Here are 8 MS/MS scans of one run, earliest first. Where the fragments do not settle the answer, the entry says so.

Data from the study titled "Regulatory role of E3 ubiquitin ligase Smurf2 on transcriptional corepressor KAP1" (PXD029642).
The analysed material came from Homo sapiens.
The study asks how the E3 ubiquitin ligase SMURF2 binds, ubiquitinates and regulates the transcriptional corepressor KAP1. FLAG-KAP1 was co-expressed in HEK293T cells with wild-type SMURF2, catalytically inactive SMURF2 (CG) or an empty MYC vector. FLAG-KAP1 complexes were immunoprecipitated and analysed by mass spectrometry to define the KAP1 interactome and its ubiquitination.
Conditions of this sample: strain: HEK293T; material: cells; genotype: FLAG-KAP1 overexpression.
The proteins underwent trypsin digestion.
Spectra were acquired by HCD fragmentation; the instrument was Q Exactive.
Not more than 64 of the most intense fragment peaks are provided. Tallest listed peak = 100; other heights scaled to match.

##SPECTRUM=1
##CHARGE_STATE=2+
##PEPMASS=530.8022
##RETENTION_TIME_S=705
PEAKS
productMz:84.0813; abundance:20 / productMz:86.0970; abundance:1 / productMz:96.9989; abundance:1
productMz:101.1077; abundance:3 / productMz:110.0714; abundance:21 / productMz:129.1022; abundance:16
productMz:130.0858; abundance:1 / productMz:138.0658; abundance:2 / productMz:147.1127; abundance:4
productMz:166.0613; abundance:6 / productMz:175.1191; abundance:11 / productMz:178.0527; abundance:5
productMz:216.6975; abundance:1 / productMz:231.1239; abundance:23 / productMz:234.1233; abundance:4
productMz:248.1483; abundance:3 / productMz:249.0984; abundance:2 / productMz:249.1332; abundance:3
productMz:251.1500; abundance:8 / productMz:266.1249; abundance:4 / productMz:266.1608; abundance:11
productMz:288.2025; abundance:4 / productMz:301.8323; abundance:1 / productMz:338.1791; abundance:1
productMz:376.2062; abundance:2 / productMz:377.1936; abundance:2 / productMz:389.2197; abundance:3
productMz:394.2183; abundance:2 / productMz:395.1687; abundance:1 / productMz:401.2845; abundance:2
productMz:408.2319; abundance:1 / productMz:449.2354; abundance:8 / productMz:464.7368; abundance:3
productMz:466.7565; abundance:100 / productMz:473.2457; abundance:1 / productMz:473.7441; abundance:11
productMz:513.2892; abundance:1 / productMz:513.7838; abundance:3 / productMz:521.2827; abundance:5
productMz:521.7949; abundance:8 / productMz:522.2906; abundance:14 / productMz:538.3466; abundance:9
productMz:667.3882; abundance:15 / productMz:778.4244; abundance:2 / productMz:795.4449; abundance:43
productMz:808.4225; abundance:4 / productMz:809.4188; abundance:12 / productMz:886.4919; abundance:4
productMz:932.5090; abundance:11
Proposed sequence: KHQEHILR
Certainty: 99%
Annotated peaks:
84.0813  imm K-17
86.0970  imm L/I
101.1077  a1
110.0714  imm H
175.1191  y1
248.1483  b2-18
249.1332  b2-17
251.1500  int(HI)
266.1249  int(HQ)
266.1608  b2
288.2025  y2
376.2062  b3-18
377.1936  b3-17
389.2197  y6-18^2
394.2183  b3
395.1687  int(HQE)
401.2845  y3
466.7565  y7^2
521.7949  precursor-18^2
522.2906  precursor-17^2
538.3466  y4
667.3882  y5
778.4244  y6-17
795.4449  y6
886.4919  b7
932.5090  y7

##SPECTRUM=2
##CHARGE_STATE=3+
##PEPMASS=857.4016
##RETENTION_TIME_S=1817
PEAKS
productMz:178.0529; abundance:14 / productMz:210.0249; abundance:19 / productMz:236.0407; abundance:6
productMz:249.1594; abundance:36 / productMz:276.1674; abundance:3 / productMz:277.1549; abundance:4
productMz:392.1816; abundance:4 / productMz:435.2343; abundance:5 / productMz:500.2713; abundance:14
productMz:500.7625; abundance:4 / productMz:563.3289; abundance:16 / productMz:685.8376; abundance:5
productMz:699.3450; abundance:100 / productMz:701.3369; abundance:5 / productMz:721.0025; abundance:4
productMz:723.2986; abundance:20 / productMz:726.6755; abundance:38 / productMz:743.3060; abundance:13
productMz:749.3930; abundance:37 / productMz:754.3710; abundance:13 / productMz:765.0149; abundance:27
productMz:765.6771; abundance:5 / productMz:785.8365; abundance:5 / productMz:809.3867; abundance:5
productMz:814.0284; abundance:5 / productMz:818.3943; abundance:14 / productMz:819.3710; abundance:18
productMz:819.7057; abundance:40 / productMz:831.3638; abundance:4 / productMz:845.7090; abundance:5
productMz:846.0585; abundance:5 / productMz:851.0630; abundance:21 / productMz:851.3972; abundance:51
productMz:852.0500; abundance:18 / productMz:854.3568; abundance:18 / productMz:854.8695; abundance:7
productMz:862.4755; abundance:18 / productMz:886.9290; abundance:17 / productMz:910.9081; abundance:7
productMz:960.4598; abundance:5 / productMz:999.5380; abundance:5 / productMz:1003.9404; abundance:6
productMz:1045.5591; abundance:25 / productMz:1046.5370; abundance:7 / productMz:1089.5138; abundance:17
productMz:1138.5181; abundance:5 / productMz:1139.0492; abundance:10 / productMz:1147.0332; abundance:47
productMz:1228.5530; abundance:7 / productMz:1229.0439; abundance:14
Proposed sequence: LYDSGNFHQHQNEHIGEKPYR with an M+1 precursor
Certainty: 99%
Annotated peaks:
249.1594  a2
277.1549  b2
392.1816  b3
435.2343  y3
500.2713  y8^2
563.3289  y4
685.8376  y11^2
726.6755  y18^3
749.3930  y6
754.3710  y12^2
765.0149  y19^3
785.8365  b13^2
809.3867  y13-18^2
818.3943  y13^2
819.3710  y20^3
819.7057  y20^3 isotope
851.0630  precursor-18^3
851.3972  precursor-17^3
854.3568  b14^2
862.4755  y7
886.9290  y14^2
910.9081  b15^2
960.4598  y15^2
999.5380  y8
1003.9404  b17^2
1089.5138  y18^2
1138.5181  y19-17^2
1147.0332  y19^2
1228.5530  y20^2
1229.0439  y20^2 isotope

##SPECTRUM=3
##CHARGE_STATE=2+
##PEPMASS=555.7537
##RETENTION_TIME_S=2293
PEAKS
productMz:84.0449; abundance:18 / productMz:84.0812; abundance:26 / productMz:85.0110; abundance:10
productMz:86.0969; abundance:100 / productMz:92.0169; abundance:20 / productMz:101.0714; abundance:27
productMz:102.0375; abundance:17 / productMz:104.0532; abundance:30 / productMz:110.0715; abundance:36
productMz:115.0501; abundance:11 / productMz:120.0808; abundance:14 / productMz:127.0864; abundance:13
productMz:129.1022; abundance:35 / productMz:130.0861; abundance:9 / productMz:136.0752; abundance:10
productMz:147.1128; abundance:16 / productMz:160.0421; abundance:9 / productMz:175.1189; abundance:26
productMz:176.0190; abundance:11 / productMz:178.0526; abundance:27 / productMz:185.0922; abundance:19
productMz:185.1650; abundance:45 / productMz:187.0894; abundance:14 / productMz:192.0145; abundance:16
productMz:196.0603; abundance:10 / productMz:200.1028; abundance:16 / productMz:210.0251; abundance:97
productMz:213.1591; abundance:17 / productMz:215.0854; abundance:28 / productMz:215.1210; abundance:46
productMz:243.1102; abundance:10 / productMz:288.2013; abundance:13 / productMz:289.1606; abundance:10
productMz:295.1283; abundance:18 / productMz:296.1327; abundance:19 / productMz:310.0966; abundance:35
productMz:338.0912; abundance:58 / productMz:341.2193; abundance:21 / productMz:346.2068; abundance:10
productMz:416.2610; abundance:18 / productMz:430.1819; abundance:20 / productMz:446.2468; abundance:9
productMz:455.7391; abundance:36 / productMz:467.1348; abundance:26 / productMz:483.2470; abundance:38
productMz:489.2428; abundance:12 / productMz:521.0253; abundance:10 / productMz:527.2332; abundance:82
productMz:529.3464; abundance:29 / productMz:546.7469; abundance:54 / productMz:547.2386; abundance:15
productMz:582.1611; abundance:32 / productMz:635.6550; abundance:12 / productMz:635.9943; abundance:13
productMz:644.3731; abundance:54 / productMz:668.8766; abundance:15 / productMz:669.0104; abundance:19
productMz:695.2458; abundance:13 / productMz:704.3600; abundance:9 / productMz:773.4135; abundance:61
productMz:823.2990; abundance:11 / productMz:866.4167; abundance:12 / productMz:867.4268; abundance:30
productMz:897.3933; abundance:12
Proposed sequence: C(+39.99)GHEDLQLR
Certainty: 75%
Annotated peaks:
84.0449  imm E-18
86.0969  imm L/I
101.0714  imm Q
110.0715  imm H
175.1189  y1
288.2013  y2
310.0966  a3
338.0912  b3
416.2610  y3
455.7391  y7^2
467.1348  b4
529.3464  y4
546.7469  precursor-18^2
547.2386  precursor-17^2
582.1611  b5
644.3731  y5
695.2458  b6
773.4135  y6
823.2990  b7

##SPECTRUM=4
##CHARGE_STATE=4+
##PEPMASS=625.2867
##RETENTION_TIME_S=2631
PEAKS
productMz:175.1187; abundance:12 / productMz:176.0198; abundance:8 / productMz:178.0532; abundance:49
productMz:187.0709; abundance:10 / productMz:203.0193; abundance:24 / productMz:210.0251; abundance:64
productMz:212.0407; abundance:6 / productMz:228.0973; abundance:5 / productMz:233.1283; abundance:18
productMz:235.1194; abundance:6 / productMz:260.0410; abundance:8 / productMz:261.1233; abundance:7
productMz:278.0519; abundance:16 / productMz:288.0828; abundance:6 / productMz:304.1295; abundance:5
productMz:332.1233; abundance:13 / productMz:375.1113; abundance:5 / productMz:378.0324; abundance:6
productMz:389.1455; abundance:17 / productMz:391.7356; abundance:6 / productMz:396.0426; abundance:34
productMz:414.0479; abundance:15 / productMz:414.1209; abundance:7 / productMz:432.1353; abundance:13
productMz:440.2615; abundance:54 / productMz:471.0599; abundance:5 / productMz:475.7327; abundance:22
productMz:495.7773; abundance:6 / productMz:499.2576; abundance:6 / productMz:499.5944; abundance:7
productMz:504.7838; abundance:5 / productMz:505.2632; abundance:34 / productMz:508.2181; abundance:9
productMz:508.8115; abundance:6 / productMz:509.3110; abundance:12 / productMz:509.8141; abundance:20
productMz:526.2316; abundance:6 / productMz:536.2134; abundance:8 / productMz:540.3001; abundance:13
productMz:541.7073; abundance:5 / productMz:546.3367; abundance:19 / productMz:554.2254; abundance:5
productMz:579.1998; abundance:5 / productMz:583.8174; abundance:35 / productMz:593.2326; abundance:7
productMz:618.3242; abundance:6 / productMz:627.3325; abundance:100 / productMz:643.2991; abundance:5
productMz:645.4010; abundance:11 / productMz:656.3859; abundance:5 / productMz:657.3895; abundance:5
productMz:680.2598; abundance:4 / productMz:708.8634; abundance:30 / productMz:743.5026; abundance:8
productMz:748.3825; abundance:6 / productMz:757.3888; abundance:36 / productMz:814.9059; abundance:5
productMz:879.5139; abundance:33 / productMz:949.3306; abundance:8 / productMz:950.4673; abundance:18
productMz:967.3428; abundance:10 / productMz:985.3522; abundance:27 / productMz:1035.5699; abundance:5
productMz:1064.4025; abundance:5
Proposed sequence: EGYGFGSGDDPYSSAEPHVSGVKR
Certainty: 99%
Annotated peaks:
175.1187  y1
187.0709  b2
233.1283  int(PY-28)
235.1194  int(PH)
261.1233  int(PY)
288.0828  int(GDD)
332.1233  b3-18
375.1113  int(SGDD)
389.1455  b4-18
391.7356  y7^2
440.2615  y8^2
495.7773  y9-18^2
504.7838  y9^2
505.2632  y14^3
526.2316  a5
536.2134  b5-18
540.3001  y10^2
546.3367  y5
554.2254  b5
583.8174  y11^2
593.2326  b6-18
618.3242  y12-18^2
627.3325  y12^2
645.4010  y6
680.2598  b7-18
708.8634  y13^2
748.3825  y14-18^2
757.3888  y14^2
814.9059  y15^2
879.5139  y8
967.3428  b10-18
985.3522  b10
1064.4025  b11-18

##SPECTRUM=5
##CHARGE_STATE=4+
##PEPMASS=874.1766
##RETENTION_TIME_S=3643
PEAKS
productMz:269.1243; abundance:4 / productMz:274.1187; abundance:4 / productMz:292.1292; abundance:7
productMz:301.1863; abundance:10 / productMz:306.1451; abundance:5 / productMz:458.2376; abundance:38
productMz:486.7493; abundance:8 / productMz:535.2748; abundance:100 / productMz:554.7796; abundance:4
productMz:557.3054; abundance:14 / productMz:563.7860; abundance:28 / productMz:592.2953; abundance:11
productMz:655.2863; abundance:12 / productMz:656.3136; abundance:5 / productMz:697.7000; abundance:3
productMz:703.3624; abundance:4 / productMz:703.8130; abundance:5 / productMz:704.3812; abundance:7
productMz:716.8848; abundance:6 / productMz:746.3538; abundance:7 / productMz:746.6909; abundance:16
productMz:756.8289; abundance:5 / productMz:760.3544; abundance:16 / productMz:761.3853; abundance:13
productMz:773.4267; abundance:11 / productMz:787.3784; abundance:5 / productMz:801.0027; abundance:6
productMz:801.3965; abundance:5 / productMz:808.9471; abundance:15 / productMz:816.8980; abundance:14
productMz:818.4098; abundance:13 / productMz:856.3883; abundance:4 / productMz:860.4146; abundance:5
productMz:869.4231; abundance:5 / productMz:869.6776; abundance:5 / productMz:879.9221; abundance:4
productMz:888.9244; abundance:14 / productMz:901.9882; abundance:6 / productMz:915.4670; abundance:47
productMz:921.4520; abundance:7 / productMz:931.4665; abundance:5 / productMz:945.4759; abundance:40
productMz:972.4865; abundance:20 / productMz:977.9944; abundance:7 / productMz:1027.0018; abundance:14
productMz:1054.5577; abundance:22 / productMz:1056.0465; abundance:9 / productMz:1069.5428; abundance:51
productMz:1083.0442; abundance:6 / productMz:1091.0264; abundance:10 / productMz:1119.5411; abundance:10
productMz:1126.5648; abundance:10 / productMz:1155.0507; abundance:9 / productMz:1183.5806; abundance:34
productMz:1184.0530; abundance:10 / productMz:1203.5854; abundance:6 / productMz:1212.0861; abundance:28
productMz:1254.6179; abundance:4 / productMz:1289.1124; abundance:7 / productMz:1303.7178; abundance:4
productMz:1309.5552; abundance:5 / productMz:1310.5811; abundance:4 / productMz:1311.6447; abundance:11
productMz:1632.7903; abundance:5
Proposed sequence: SVAGGEIRGDTGGEDTAAPGRFSFSPEPTLEDIR with an M+2 precursor
Certainty: 50%
Annotated peaks:
486.7493  y8^2
535.2748  y9^2
869.4231  precursor-17^4
869.6776  precursor-17^4 isotope
915.4670  y16-18^2
972.4865  y8
1069.5428  y9

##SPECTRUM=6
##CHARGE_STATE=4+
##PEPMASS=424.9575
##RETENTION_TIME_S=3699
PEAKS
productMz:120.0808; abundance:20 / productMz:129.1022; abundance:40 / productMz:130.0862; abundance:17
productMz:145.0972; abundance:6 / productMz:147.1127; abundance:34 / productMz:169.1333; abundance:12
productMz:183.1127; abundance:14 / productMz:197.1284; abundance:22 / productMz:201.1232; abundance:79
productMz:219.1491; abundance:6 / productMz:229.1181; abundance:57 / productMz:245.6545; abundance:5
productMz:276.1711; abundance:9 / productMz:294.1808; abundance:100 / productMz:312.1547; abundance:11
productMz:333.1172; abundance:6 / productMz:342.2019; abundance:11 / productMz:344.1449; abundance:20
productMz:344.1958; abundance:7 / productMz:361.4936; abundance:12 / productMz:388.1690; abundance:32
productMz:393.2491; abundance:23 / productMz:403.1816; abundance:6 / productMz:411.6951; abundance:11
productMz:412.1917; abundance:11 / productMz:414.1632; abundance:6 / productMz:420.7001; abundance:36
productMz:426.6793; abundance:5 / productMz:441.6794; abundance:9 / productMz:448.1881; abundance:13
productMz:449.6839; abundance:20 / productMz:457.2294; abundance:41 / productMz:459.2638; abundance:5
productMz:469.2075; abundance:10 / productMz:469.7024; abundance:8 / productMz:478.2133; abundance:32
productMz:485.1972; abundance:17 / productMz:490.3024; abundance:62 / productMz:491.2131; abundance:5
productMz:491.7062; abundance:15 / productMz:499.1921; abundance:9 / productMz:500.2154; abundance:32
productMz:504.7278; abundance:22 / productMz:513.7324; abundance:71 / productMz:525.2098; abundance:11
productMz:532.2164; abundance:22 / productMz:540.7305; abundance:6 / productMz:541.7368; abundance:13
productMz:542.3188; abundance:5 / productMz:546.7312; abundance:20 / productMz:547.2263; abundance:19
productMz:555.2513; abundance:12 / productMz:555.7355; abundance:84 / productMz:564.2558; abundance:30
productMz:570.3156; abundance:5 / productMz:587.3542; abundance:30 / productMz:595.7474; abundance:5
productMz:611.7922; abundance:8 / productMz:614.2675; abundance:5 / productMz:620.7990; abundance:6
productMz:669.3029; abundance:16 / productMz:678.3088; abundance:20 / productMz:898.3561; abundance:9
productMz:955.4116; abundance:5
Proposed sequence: LDLDLTADSQPPVFK with a calcium ion in place of two protons (+37.947 Da); the site is not settled
Certainty: 90%
Annotated peaks:
120.0808  imm F
129.1022  y1-18
130.0862  y1-17
147.1127  y1
197.1284  y3^2
201.1232  a2
229.1181  b2
245.6545  y4^2
276.1711  y2-18
294.1808  y2
342.2019  b3
344.1449  int(DLD)
344.1958  int(PVF)
393.2491  y3
420.7001  precursor-17^4
457.2294  b4
469.2075  y8-18^2
469.7024  y8-17^2
478.2133  y8^2
490.3024  y4
504.7278  y9-18^2
513.7324  y9^2
542.3188  a5
555.2513  y10-18^2
564.2558  y10^2
570.3156  b5
587.3542  y5
611.7922  y11-18^2
620.7990  y11^2
669.3029  y12-18^2
678.3088  y12^2
955.4116  y8

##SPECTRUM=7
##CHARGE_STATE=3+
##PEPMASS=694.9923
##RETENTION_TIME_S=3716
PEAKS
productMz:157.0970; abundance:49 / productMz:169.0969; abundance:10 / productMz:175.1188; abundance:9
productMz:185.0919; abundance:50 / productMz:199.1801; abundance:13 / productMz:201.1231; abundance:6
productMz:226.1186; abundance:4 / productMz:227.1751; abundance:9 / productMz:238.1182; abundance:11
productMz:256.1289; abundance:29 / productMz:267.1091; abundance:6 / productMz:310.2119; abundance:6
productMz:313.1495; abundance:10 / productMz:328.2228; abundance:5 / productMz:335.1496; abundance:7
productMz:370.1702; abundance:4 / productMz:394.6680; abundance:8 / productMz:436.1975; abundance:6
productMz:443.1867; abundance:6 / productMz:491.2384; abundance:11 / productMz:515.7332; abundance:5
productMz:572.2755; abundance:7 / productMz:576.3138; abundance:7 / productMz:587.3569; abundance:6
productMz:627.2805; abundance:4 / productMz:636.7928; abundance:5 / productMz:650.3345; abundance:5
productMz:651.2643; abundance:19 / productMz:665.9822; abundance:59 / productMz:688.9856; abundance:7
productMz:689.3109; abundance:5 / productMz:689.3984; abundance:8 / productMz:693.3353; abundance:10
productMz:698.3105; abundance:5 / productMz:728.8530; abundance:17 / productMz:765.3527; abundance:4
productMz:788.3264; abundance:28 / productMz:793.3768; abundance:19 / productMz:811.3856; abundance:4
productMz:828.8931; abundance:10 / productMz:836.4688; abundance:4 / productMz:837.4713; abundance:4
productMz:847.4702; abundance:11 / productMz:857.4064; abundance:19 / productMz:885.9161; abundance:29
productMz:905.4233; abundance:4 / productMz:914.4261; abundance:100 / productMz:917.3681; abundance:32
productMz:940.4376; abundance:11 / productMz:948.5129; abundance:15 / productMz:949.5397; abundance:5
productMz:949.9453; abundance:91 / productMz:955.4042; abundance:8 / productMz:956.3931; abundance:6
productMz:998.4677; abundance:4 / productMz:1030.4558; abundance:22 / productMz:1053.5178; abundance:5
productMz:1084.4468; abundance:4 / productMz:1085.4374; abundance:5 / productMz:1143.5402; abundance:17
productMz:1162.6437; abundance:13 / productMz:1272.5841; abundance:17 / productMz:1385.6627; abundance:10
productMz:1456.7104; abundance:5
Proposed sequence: SPAGGGAEALELLEHC(+57.02)GVC(+57.02)R
Certainty: 99%
Annotated peaks:
157.0970  a2
169.0969  int(PA)
175.1188  y1
185.0919  b2
199.1801  int(LL-28)
226.1186  int(PAG)
227.1751  int(LL)
238.1182  b3-18
256.1289  b3
267.1091  int(EH)
313.1495  b4
335.1496  y2
370.1702  b5
394.6680  y6^2
491.2384  y4
515.7332  y8^2
572.2755  y9^2
627.2805  b8
636.7928  y10^2
651.2643  y5
665.9822  y19^3
688.9856  precursor-18^3
689.3109  precursor-17^3
693.3353  y11^2
698.3105  b9
728.8530  y12^2
788.3264  y6
793.3768  y13^2
811.3856  b10
828.8931  y14^2
857.4064  y15^2
885.9161  y16^2
905.4233  y17-18^2
914.4261  y17^2
917.3681  y7
940.4376  b11
949.9453  y18^2
998.4677  y19^2
1030.4558  y8
1053.5178  b12
1143.5402  y9
1272.5841  y10
1385.6627  y11
1456.7104  y12

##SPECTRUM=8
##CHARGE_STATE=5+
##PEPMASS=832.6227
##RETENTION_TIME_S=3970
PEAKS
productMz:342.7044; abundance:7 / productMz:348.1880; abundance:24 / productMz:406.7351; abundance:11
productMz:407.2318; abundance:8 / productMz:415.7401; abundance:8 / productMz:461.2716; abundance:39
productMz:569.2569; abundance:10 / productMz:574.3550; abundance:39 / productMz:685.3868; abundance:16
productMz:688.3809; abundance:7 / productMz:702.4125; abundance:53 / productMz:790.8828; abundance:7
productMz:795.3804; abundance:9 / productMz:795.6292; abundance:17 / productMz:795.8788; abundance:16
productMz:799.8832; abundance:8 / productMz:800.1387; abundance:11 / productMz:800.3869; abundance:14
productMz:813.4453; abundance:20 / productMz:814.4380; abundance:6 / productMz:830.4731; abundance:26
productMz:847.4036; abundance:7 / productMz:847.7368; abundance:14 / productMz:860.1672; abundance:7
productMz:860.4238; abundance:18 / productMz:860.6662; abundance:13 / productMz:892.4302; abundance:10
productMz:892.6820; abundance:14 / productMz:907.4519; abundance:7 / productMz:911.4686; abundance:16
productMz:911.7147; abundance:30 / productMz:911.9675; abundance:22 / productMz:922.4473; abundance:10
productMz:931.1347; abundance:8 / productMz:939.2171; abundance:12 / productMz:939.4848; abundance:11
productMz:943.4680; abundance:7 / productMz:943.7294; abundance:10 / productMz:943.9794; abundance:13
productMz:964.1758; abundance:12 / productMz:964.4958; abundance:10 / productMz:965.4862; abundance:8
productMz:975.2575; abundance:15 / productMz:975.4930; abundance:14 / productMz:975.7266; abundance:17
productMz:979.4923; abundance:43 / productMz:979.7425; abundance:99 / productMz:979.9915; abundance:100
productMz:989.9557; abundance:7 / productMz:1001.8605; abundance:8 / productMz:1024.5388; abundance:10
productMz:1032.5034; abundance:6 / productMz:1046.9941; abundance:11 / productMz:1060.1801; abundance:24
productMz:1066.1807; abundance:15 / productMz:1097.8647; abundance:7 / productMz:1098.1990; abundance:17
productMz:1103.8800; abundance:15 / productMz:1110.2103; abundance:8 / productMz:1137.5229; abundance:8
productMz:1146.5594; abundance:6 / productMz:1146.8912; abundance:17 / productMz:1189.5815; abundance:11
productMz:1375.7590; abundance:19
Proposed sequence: ELGSQGGHFNQLVFTHEDLPTLSHHPSFTLQQIINSK with an M+2 precursor
Certainty: 50%
Annotated peaks:
342.7044  y6-18^2
348.1880  y3
406.7351  y7-18^2
415.7401  y7^2
461.2716  y4
569.2569  b11-18^2
574.3550  y5
685.3868  y6-17
688.3809  y12^2
702.4125  y6
799.8832  b15-17^2
800.3869  b15-17^2 isotope
813.4453  y7-17
830.4731  y7
989.9557  b18-18^2
1046.9941  b19-17^2
1375.7590  y12